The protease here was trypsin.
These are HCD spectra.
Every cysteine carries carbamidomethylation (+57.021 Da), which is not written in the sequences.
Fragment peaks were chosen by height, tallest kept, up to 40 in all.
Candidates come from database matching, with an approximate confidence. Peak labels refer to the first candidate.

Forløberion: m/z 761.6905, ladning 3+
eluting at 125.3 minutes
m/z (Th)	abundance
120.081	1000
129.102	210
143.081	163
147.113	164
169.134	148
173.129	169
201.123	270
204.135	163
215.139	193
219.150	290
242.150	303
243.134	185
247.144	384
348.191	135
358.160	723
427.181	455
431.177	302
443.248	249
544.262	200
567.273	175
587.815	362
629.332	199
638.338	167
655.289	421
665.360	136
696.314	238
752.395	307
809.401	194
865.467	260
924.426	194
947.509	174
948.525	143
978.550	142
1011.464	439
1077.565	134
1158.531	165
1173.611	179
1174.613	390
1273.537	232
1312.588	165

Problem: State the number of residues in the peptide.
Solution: It contains 19 residues.

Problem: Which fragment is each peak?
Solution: 120.081 = imm F, 358.160 = b3, 427.181 = internal-PVDD, 1011.464 = y8, 655.289 = internal-PVDDID, 696.314 = y5, 1273.537 = y10, 129.102 = y1-H2O, 809.401 = y6, 924.426 = y7, 215.139 = a2, 243.134 = b2, 567.273 = y4, 1158.531 = y9, 147.113 = y1

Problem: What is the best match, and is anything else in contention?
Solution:
#1 LEDIPVDDIDFSDLEEQYK, probability 99%

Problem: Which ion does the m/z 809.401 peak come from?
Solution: m/z 809.401: y6, the last 6 residues (LEEQYK), charge 1+.

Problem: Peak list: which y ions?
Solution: y1, y4, y5, y6, y7, y8, y9 and y10.

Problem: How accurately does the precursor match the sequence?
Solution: The theoretical value, m/z 761.6899, yields a relative error of +0.8 ppm.

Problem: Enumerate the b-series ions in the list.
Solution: b2 and b3.